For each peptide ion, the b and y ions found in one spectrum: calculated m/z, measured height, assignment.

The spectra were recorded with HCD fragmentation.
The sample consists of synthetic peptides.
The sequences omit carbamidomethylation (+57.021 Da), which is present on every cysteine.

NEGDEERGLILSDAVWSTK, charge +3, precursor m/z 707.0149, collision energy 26
147.113	2	y1
244.093	25	b2
248.160	2	y2
301.114	1	b3
335.193	7	y3
416.141	2	b4
444.178	1	b8++
447.222	2	y8++
500.720	10	b9++
503.764	6	y9++
521.272	11	y4
545.184	1	b5
557.262	12	b10++
560.306	2	y10++
613.804	4	b11++
620.340	7	y5
657.320	3	b12++
691.377	11	y6
714.834	3	b13++
723.409	2	y13++
750.352	2	b14++
787.930	4	y14++
799.886	1	b15++
806.404	16	y7
830.328	1	b7
852.452	9	y15++
887.349	2	b8
892.926	1	b16++
893.436	47	y8
909.965	9	y16++
938.476	100	y17++
1000.433	17	b9
1002.997	5	y18++
1006.520	27	y9
1113.517	13	b10
1119.604	6	y10
1226.601	2	b11

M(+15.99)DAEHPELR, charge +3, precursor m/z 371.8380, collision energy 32
175.119	22	y1
257.653	49	y4++
263.070	3	b2
288.203	28	y2
326.182	14	y5++
334.107	2	b3
390.704	2	y6++
417.246	37	y3
426.222	3	y7++
463.149	3	b4
483.736	2	y8++
514.298	100	y4
651.357	8	y5
780.400	1	y6

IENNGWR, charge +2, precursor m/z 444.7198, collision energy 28
175.119	14	y1
243.134	39	b2
361.198	3	y2
418.220	12	y3
532.263	18	y4
646.306	100	y5
775.348	72	y6

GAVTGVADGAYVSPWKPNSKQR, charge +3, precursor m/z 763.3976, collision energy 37
129.066	10	b2
175.119	18	y1
228.134	20	b3
329.182	17	b4
386.203	12	b5
570.817	14	y9++
614.333	21	y10++
632.347	6	y5
729.400	100	y6
745.399	8	y12++
809.428	25	y14++
857.495	16	y7
866.942	8	y15++
902.460	21	y16++
980.505	8	y18++
1031.029	7	y19++
1043.574	10	y8
1140.627	78	y9
1227.659	65	y10
1326.728	25	y11
1489.791	12	y12

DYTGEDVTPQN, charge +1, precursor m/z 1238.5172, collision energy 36
261.119	35	y2
279.098	32	b2
358.172	100	y3
380.145	22	b3
459.220	18	y4
566.209	11	b5

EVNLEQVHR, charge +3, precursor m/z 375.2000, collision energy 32
156.593	11	y2++
175.119	86	y1
206.127	6	y3++
229.118	7	b2
270.156	6	y4++
312.178	85	y2
334.677	10	y5++
343.161	3	b3
391.219	11	y6++
411.246	70	y3
448.241	7	y7++
456.245	1	b4
539.305	97	y4
668.347	100	y5
781.432	8	y6
895.474	2	y7

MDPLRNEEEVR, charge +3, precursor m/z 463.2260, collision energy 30
175.119	4	y1
247.075	7	b2
274.187	11	y2
403.230	3	y3
466.233	3	y7++
522.775	11	y8++
532.273	2	y4
571.302	100	y9++
628.815	13	y10++
661.315	1	y5
775.358	2	y6